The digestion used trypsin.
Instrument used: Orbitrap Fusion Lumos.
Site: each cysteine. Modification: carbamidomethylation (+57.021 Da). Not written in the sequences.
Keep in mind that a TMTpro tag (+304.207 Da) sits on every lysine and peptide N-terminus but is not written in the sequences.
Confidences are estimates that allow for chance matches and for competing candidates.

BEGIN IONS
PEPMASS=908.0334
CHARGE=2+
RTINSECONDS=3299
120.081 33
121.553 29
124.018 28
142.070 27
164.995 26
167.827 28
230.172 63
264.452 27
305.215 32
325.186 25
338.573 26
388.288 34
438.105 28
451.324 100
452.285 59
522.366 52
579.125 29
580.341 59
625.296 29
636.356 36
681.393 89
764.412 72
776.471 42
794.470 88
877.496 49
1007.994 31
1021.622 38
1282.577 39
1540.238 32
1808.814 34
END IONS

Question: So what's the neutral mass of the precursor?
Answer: By the relation M = (m/z − 1.00728) × 2, M is 1814.052 Da.

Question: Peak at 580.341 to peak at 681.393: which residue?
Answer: The gap amounts to 101.052; the matching residue is threonine (T) at residue mass 101.048.

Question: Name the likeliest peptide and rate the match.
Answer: FQTLINDLDK
Match confidence: very high, 98%

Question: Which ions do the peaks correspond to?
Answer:
120.081  immonium F
305.215  tag ion
451.324  y1
452.285  b1
580.341  b2
681.393  b3
776.471  b4-H2O
794.470  b4

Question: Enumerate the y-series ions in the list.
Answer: y1.

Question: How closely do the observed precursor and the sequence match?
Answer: The expected m/z is 908.0290, making the error +4.8 ppm.

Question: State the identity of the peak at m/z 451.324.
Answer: mz=451.324; ion=y1; description=the last residue (K), charge 1+

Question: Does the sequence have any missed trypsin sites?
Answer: Zero missed sites.